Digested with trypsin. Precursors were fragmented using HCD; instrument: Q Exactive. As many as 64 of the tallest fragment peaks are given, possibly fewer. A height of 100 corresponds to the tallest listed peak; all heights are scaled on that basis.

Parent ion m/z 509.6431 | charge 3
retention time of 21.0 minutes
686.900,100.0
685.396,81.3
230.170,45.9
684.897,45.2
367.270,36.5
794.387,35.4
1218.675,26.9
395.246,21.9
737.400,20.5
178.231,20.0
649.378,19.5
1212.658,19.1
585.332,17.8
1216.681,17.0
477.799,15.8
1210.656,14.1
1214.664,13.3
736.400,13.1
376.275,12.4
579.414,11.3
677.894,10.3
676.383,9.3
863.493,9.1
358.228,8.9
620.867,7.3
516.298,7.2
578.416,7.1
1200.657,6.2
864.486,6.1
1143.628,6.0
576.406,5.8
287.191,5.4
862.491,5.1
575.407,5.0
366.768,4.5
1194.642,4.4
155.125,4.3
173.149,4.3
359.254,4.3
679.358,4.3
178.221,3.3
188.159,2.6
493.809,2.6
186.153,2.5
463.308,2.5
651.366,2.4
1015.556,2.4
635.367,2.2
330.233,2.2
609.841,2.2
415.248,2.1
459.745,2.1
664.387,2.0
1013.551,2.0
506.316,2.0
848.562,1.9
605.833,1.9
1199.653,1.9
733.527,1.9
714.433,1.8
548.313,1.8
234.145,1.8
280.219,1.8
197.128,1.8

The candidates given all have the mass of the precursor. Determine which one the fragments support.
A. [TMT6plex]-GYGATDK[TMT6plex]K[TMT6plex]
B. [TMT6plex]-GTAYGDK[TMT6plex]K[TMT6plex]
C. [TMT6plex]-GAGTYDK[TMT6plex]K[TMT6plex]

C, that is, [TMT6plex]-GAGTYDK[TMT6plex]K[TMT6plex]. b and y ions matched to peaks: 8 for A, 8 for B and 12 for C.

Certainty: 99%
Assigned peaks:
m/z 376.275: y(1)
m/z 733.527: y(2)
m/z 367.270: y(2)²⁺
m/z 848.562: y(3)
m/z 506.316: y(4)²⁺
m/z 620.867: y(7)²⁺
m/z 287.191: b(1)
m/z 358.228: b(2)
m/z 415.248: b(3)
m/z 516.298: b(4)
m/z 679.358: b(5)
m/z 794.387: b(6)
m/z 330.233: a(2)
m/z 651.366: a(5)
m/z 230.170: cleaved tag